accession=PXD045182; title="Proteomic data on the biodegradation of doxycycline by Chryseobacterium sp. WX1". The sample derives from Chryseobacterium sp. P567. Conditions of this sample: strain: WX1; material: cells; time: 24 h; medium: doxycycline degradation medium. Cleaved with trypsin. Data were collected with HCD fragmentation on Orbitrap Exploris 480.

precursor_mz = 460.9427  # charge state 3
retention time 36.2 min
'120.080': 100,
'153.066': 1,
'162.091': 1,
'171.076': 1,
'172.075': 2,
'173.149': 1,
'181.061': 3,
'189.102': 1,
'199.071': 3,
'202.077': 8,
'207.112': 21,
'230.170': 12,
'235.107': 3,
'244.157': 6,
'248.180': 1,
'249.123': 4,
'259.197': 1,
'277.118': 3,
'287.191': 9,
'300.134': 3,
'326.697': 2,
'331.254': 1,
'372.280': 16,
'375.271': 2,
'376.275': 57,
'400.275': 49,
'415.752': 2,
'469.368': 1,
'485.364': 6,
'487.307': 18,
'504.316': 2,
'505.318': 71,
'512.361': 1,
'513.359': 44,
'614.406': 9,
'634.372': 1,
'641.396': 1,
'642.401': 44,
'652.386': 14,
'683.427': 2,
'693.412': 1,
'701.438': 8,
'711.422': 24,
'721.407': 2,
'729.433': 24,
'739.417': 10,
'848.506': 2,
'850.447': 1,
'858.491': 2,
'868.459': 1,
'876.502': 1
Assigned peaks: 505.32 y(2) | 376.28 y(1) | 400.28 b(2) | 642.40 b(4) | 207.11 int(YA-CO) | 487.31 y(2)-H2O | 372.28 a(2) | 230.17 tag ion | 739.42 y(4) | 614.41 a(4) | 287.19 b(1) | 244.16 y(2)-H2O++ | 235.11 int(YA) | 848.51 a(6) | 721.41 y(4)-H2O | 858.49 b(6)-H2O | 876.50 b(6) | 259.20 a(1)
Candidate sequences:
1) (tmt)-GLELYAEK(tmt) [30%]
2) EK(tmt)ELEFK(tmt) [20%]
3) EK(tmt)ELFEK(tmt) [15%]